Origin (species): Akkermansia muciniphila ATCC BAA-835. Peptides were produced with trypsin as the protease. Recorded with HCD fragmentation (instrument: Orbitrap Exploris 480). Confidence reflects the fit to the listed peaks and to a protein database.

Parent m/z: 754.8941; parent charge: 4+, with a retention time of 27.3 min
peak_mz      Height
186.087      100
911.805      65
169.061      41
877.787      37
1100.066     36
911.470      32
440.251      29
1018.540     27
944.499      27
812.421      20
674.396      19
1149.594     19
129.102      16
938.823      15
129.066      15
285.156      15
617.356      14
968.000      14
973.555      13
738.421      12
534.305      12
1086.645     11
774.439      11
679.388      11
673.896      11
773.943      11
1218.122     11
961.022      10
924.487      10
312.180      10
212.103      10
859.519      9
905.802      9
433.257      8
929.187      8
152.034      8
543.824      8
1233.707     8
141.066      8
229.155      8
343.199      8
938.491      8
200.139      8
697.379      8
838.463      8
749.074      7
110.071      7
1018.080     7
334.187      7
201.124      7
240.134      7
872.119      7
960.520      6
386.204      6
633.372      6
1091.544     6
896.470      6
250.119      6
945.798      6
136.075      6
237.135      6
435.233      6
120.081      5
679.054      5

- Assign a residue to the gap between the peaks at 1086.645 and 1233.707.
  Subtraction gives 147.062, which matches the residue mass of phenylalanine (F) (147.068).

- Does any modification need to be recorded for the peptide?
  No, there is none to report.

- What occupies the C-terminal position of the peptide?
  That is lysine (K).

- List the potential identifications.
  GQVTPVHVYTSGDEAELFLNGKSQGVRK, near certain, 99%

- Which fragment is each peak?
    110.071 Imm-H
  120.081 Imm-F
  129.102 y1-H2O
  136.075 Imm-Y
  169.061 b2-NH3
  186.087 b2
  201.124 internal VT
  237.135 internal VH
  285.156 b3
  334.187 internal PVH
  386.204 b4
  433.257 internal PVHV
  435.233 internal TPVH
  543.824 y10++
  617.356 y11++
  673.896 y12++
  674.396 y6
  738.421 y13++
  773.943 y14++
  774.439 y14++ isotope
  812.421 y22+++
  838.463 y15++
  859.519 y8
  877.787 y24+++
  911.470 y25+++
  911.805 y25+++ isotope
  924.487 y17++
  944.499 y26+++
  968.000 y18++
  973.555 y9
  1086.645 y10
  1091.544 y20-NH3++
  1100.066 y20++
  1149.594 y21++
  1218.122 y22++
  1233.707 y11

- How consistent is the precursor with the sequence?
  The calculated m/z equals 754.8926; accordingly, the error equals +2.0 ppm.

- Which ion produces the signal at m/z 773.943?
  m/z 773.943 corresponds to y14++, i.e. the last 14 residues (AELFLNGKSQGVRK), charge 2+.